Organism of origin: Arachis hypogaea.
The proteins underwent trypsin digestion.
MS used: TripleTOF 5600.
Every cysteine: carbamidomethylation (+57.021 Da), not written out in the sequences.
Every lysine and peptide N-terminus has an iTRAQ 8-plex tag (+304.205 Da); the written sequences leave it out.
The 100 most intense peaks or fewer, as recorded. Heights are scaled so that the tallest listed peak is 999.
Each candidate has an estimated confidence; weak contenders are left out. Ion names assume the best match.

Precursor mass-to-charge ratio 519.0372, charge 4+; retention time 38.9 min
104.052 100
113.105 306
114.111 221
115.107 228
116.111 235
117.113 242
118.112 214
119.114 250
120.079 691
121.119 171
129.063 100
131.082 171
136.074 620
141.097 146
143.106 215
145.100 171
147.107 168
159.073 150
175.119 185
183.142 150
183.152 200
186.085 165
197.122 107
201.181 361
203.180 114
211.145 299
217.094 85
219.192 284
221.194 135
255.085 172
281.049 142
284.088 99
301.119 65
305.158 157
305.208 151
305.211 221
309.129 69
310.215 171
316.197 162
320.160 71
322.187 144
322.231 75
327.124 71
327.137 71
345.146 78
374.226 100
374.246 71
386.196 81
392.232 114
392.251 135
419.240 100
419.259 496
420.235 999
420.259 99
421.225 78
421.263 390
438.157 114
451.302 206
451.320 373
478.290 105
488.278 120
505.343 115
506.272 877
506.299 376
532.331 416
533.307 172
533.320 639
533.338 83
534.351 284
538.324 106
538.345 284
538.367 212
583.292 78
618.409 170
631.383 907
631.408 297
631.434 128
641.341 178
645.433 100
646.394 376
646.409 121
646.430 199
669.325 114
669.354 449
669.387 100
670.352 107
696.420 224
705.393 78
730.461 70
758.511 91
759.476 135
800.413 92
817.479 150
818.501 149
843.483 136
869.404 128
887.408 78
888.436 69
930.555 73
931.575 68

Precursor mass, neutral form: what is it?
Take the m/z, subtract 1.00728, multiply what remains by 4, and you get 2072.120 Da.

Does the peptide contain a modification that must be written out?
No.

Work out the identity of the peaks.
175.12 y1, 322.19 y2, 421.26 y3, 631.38 y5, 316.20 y5++, 730.46 y6, 817.48 y7, 421.23 y15++++, 392.25 b1, 669.35 b3, 887.41 b5, 305.16 y2-NH3, 488.28 b2-H2O, 869.40 b5-H2O, 478.29 a2, 104.05 imm. M, 136.07 imm. Y, 305.21 tag ion, 113.11 reporter, 114.11 reporter, 115.11 reporter, 116.11 reporter, 117.11 reporter, 118.11 reporter, 119.11 reporter, 121.12 reporter, 670.35 b3 iso1

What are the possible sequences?
SNYMSAGQISVPIVFR
How sure: strong, 90%